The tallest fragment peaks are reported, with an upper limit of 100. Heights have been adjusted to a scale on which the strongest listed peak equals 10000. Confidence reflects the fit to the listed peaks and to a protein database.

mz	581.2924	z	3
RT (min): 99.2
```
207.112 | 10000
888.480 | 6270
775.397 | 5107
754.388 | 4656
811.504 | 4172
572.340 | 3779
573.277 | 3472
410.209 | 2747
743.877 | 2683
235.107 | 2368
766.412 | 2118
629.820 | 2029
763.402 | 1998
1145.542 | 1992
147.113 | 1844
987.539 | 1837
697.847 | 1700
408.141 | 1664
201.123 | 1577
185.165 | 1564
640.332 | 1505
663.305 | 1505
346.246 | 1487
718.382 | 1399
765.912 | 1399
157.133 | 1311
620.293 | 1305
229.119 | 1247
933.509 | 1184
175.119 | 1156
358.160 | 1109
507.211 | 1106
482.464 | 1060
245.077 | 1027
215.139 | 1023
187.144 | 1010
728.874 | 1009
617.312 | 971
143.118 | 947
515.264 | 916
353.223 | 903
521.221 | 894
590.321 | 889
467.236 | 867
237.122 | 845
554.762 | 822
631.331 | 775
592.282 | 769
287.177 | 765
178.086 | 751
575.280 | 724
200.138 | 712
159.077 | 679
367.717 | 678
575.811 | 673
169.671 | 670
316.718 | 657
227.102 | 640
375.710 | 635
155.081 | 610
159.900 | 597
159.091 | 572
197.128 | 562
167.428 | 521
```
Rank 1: SFLDEYVIGQDEAKK
ID confidence: almost certain, 99%
PTMs: none
Elemental formula: C78H120N18O27
Monoisotopic mass: 1740.8570 Da
Matched intensity: 45%
Protein: ATP-dependent Clp protease ATP-binding subunit ClpX (clpX, A0A3E2VG73)
Taxon: Enterocloster citroniae
Labelled peaks: y1 147.113, int(AK) 200.138, int(LD-CO) 201.123, a2 207.112, int(LD) 229.119, b2 235.107, int(DE) 245.077, y3 346.246, int(LDE) 358.160, int(DEY) 408.141, int(DEYV) 507.211, y10^2+ 575.811, y5 590.321, y11-H2O^2+ 631.331, y11^2+ 640.332, y12^2+ 697.847, y6 718.382, y13^2+ 754.388, y7 775.397, y8 888.480

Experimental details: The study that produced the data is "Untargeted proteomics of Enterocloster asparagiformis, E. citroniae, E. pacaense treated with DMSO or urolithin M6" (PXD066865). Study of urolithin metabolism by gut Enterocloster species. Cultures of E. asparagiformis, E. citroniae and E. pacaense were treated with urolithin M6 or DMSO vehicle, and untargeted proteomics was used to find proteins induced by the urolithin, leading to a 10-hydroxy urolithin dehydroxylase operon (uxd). Recorded for this sample: material: cell lysate; treatment: vehicle (DMSO); time: 4 h. Digestion enzyme: trypsin. Acquired on Orbitrap Fusion.